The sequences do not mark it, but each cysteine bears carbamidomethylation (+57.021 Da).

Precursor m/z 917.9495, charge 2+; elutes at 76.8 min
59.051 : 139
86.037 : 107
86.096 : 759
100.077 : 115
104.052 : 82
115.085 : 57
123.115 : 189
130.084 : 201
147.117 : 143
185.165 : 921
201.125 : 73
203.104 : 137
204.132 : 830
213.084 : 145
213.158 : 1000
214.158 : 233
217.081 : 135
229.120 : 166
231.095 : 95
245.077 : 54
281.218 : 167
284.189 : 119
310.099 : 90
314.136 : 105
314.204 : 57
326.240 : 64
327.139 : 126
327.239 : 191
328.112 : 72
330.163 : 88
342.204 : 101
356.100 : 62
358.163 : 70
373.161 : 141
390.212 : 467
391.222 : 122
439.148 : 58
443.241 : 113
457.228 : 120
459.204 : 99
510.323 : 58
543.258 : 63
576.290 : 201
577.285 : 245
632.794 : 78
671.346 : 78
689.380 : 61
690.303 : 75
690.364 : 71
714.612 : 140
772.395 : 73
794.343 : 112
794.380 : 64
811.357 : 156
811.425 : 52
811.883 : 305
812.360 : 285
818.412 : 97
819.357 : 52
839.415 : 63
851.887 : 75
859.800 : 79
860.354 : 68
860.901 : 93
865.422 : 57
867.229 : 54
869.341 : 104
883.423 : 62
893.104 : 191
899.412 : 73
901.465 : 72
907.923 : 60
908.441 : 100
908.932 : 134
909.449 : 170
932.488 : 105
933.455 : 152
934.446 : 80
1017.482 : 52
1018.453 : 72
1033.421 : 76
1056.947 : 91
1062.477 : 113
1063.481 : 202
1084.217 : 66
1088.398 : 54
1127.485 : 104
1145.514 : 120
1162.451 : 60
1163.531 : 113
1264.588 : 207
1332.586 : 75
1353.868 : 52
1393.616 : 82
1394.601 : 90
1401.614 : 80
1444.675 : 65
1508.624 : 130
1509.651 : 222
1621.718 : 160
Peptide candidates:
* IVIDETTEDELWWGK at M+1 (prob. 90%)
Mods: none
Calculated mass: 1832.8832 Da
Share of listed intensity explained: 54%
Bonds covered: 13 of 14
Measured neutral mass: 1833.884 Da (M+1 peak)
Order not fixed by the main ion series: G14-K15
Fragment assignments: 86.096 imm. L/I, 130.084 y1-NH3, 185.165 a2, 204.132 y2, 213.084 internal-ET-H2O, 213.158 b2, 217.081 internal-DE-CO, 231.095 internal-ET, 245.077 internal-DE, 326.240 b3, 373.161 internal-WW, 390.212 y3, 457.228 internal-VIDE, 459.204 internal-IDET, 576.290 y4, 632.794 y10²⁺, 671.346 b6, 689.380 y5, 772.395 b7, 811.357 y13²⁺, 818.412 y6, 851.887 y14-H2O²⁺, 860.901 y14²⁺, 883.423 b8-H2O, 901.465 b8, 908.441 prec-H2O²⁺, 908.932 prec-NH3²⁺, 933.455 y7, 1062.477 y8, 1063.481 y8 M+1, 1127.485 b10-H2O, 1145.514 b10, 1163.531 y9, 1264.588 y10, 1393.616 y11, 1444.675 b12, 1508.624 y12, 1621.718 y13

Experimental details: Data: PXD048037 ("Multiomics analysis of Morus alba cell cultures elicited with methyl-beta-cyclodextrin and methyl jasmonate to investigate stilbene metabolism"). The sample comes from Morus alba. Conditions of this sample: material: suspension culture cells; extract: total protein, phenol extraction, tryptic digest; treatment: control (unelicited); time: 72 h. The protein sample was treated with trypsin for digestion. Instrument = 6550 iFunnel Q-TOF LC/MS; fragmentation = CID.